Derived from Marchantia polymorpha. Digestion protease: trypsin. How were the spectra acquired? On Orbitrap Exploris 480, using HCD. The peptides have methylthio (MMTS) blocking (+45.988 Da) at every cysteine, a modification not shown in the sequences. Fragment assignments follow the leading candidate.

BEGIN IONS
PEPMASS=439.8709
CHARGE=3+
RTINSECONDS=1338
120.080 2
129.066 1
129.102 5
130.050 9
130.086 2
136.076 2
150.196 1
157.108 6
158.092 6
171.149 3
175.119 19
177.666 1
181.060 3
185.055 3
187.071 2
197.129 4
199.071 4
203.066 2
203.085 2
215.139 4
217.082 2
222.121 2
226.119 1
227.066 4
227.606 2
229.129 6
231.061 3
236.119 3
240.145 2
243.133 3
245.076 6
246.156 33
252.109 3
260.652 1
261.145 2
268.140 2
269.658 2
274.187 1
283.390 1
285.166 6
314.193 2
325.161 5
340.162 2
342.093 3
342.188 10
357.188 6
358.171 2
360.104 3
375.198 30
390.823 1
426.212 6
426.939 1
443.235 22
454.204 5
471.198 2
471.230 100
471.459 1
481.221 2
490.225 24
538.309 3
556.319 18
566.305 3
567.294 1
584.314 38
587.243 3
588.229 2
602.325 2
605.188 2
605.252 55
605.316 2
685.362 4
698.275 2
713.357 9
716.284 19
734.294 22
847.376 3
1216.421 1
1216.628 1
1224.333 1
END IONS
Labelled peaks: 157.108 = y1-18, 158.092 = y1-17, 175.119 = y1, 187.071 = internal GE, 203.066 = internal DD-28, 215.139 = internal EL-28, 217.082 = internal ED-28, 227.066 = internal ED-18, 227.606 = b4-17^2+, 229.129 = y2-17, 231.061 = internal DD, 236.119 = b4^2+, 243.133 = internal EL, 245.076 = internal ED, 246.156 = y2, 268.140 = b2-17, 285.166 = b2, 314.193 = a3, 325.161 = b3-17, 342.093 = internal EDD-18, 342.188 = b3, 357.188 = y3-18, 358.171 = y3-17, 360.104 = internal EDD, 375.198 = y3, 443.235 = a4, 454.204 = b4-17, 471.230 = b4, 490.225 = y4, 556.319 = a5, 566.305 = b5-18, 584.314 = b5, 587.243 = y5-18, 588.229 = y5-17, 605.252 = y5, 685.362 = a6, 713.357 = b6, 716.284 = y6-18, 734.294 = y6, 847.376 = y7
Best hit: RQGELEDDEAR
How sure: 99%
Could also be: nothing close
PTMs: none
Monoisotopic mass: 1316.5957 Da
Precursor mass error: -3.6 ppm
Matched intensity: 84%
Backbone bonds with an ion: 9 of 10
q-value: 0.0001
Protein match: Uncharacterized protein (AXG93_812s1170, A0A176VZF7)
Location: 36-46
Observed mass: 1316.591 Da
Order taken from the database: R1-Q2